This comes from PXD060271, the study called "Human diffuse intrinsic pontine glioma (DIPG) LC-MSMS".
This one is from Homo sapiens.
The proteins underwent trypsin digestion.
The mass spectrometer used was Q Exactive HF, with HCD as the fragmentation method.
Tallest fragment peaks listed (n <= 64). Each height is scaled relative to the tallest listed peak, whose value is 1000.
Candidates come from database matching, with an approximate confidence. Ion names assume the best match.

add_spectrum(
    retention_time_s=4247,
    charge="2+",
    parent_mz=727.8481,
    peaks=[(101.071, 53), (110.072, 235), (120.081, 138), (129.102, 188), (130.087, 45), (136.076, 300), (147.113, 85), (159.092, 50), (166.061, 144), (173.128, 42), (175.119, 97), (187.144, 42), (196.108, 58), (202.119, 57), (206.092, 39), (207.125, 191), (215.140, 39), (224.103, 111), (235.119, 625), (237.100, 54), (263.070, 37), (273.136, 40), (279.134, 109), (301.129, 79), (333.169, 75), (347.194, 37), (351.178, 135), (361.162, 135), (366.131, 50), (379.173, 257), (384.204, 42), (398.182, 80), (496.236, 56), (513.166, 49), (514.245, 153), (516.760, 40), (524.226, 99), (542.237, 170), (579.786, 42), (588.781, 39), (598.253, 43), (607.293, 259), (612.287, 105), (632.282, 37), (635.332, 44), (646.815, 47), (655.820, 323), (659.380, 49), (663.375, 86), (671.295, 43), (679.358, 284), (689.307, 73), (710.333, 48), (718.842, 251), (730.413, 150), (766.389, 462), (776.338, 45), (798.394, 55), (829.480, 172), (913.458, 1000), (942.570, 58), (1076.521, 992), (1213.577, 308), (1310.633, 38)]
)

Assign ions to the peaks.
913.458 -> y7 | 1076.521 -> y8 | 235.119 -> internal-PH | 766.389 -> y6 | 655.820 -> y10++ | 1213.577 -> y9 | 136.076 -> immonium Y | 679.358 -> y5 | 607.293 -> y9++ | 379.173 -> b4 | 718.842 -> parent-H2O++ | 110.072 -> immonium H | 207.125 -> internal-PH-CO | 542.237 -> b5 | 514.245 -> a5 | 120.081 -> immonium F | 351.178 -> a4 | 361.162 -> b4-H2O | 224.103 -> b3-H2O | 279.134 -> y2 | 524.226 -> b5-H2O | 398.182 -> internal-PHY | 301.129 -> internal-HY | 689.307 -> b6 | 646.815 -> y10-H2O++ | 776.338 -> b7 | 671.295 -> b6-H2O | 273.136 -> internal-HY-CO | 588.781 -> b10++ | 1310.633 -> y10 | 632.282 -> internal-PHYFS

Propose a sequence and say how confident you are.
GSPHYFSPFRPY 99%

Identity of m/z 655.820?
At m/z 655.820 the ion is y10++, which denotes the last 10 residues (PHYFSPFRPY), charge 2+.

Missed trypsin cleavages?
None.